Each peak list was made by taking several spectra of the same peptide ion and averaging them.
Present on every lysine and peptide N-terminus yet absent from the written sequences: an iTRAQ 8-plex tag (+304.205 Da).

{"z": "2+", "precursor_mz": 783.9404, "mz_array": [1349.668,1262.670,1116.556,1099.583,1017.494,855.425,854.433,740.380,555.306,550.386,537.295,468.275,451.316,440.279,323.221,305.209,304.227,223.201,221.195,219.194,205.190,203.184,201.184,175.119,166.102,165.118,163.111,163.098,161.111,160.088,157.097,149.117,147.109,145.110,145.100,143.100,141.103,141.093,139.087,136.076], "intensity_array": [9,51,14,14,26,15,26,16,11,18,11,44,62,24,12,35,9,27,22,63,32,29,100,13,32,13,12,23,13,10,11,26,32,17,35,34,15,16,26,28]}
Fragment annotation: 451.316 (y1) | 550.386 (y2) | 1099.583 (y7) | 468.275 (b1) | 555.306 (b2) | 740.380 (b4) | 854.433 (b5) | 1017.494 (b6) | 1116.556 (b7) | 537.295 (b2-18) | 440.279 (a1) | 136.076 (Y immonium) | 305.209 (tag ion) | 855.425 (b5 M+1)
ID: YSANNYVK [very high, 99%]
PTMs: only the fixed ones; Elemental formula: C57[13C]14H111N17[15N]2O20; Monoisotopic mass: 1565.8663 Da; Backbone bonds with an ion: 6 of 7; Species: Escherichia coli

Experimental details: The sample under study is from Escherichia coli. The technique used to fragment the peptides was HCD.